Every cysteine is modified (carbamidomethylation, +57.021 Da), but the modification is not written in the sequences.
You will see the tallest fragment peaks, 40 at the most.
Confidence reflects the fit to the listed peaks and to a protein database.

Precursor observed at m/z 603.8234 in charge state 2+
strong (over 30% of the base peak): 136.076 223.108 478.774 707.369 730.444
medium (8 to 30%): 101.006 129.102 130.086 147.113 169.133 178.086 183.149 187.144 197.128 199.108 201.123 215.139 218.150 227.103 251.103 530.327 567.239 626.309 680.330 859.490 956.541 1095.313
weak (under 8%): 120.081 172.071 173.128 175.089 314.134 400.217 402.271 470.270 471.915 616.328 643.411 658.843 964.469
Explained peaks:
ion	m/z
y1	147.113
y2	218.150
y4	402.271
y5	530.327
y6	643.411
y7	730.444
y8	859.490
y9	956.541
y9(2+)	478.774
b2	251.103
y1-18	129.102
y1-17	130.086
y2-17	201.123
a2	223.108
int. PE-28	199.108
int. PE	227.103
int. SPE	314.134
int. SIQA	400.217
immonium Y	136.076
Possible sequences:
1. YSPESIQAIAK | 99%
Mods: none
Molecular formula: C54H87N13O18
Calculated monoisotopic mass: 1205.6292 Da
Precursor error: +2.5 ppm
Bond coverage: 8 of 10
Protein's organism: Homo sapiens

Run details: organism=Homo sapiens. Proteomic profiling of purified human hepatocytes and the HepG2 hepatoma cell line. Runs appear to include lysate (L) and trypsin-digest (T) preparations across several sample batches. Recorded for this sample: method: Q Exactive, LC-MS/MS. The fragmentation method was HCD.